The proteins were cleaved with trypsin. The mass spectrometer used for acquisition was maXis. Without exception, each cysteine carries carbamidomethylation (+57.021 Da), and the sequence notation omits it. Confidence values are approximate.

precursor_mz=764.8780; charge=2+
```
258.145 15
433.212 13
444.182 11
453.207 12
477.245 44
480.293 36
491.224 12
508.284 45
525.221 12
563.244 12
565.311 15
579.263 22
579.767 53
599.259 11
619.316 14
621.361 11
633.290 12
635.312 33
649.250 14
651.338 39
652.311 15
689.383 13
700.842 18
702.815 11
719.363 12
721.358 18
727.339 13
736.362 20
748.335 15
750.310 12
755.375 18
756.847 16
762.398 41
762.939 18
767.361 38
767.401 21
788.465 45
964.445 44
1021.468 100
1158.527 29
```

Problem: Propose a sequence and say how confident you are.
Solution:
* SGLLHGGNASSEFPR	confident

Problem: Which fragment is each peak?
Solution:
y5: 635.312
y9: 964.445
y10: 1021.468
y11: 1158.527
y11^2: 579.767
y14^2: 721.358
b3: 258.145
b5: 508.284
b6: 565.311
b8: 736.362
a5: 480.293

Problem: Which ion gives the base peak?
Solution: m/z 1021.468 is y10: the last 10 residues (GGNASSEFPR), charge 1+.